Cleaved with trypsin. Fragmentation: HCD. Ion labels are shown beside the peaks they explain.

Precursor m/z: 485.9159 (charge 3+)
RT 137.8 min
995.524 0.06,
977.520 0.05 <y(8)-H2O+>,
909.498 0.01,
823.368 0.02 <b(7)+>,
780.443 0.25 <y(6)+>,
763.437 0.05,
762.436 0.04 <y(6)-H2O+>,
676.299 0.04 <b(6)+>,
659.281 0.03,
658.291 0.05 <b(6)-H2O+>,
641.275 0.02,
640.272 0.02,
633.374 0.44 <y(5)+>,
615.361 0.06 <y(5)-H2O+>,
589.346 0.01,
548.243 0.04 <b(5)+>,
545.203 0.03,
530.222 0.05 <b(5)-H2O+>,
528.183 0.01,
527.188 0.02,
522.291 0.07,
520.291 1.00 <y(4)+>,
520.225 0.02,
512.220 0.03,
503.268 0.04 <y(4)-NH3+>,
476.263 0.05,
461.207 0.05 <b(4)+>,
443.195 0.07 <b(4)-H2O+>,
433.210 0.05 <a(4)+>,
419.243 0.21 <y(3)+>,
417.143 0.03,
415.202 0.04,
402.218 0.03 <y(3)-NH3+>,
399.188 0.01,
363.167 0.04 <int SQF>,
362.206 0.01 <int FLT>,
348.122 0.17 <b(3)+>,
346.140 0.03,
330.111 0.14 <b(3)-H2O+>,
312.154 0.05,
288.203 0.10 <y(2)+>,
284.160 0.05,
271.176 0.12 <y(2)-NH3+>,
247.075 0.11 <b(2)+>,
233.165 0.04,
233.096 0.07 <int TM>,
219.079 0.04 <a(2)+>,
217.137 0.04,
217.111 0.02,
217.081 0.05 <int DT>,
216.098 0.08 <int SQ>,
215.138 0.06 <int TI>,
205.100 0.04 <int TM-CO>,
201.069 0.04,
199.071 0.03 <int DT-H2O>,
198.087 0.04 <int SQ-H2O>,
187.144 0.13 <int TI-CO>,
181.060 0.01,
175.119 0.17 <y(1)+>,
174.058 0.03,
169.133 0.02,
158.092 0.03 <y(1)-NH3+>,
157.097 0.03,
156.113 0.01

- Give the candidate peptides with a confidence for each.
  MDTISQFLTMIR (confidence 0.99)